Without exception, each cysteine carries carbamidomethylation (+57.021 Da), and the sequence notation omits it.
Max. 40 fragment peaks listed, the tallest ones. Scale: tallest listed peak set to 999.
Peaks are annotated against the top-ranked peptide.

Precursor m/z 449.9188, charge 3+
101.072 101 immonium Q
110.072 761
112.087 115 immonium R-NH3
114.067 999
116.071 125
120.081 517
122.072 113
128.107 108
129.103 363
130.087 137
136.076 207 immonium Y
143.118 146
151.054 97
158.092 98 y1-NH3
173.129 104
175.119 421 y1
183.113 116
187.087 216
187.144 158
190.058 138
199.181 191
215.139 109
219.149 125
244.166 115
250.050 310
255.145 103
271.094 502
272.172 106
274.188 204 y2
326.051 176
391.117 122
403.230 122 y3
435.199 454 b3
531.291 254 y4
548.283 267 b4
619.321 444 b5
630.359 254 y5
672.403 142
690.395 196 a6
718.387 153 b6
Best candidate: RYDIAVVQEVR
Est. probability: 0.99
Modified residues: none; Intensity explained: 35%; Bonds covered: 8 of 10; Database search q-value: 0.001; From protein: Deoxyribonuclease-1 (Dnase1, P21704); Residues the ladder does not order: R1-D3

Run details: Derived from Rattus norvegicus. The sample: method: nanoLC-MS/MS, data-dependent acquisition, label-free. Enzymatic digestion was performed using trypsin.